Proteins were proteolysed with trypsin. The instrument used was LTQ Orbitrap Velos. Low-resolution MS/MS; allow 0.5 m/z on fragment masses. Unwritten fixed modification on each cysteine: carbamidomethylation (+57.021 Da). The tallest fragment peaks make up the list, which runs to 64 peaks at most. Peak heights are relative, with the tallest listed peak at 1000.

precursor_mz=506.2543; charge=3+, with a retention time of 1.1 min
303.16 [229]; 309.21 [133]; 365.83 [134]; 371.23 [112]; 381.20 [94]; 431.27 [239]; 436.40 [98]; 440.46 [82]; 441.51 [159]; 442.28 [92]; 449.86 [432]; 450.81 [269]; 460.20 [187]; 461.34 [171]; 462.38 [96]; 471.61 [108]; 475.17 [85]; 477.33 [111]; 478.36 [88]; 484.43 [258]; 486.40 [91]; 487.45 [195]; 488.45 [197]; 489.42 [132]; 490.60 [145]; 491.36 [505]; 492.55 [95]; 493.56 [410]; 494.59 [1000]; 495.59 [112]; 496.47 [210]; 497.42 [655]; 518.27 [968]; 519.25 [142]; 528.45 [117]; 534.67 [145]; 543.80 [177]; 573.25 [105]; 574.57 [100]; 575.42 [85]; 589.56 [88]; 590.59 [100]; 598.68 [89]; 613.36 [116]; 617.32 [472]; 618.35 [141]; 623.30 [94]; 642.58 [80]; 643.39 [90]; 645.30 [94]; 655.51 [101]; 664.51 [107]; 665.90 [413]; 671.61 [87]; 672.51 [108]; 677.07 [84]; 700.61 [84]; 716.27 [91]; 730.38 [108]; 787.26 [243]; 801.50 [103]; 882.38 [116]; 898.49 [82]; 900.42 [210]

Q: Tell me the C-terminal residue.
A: Arginine, symbol R.

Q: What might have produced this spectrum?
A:
#1 GETDELAALVSQQR | almost certain, 99%

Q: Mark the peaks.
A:
- y2, 303.16
- y3, 431.27
- y4, 518.27
- y5, 617.32
- y6, 730.38
- y7, 801.50
- y9++, 493.56
- y12++, 665.90
- b6, 645.30
- b7, 716.27
- b8, 787.26
- b9, 900.42
- b11++, 543.80
- b10-H2O++, 491.36
- y4 isotope, 519.25
- y5 isotope, 618.35

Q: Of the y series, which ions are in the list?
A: y2, y3, y4, y5, y6, y7, y9 and y12.

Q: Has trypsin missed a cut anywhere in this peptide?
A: There are none.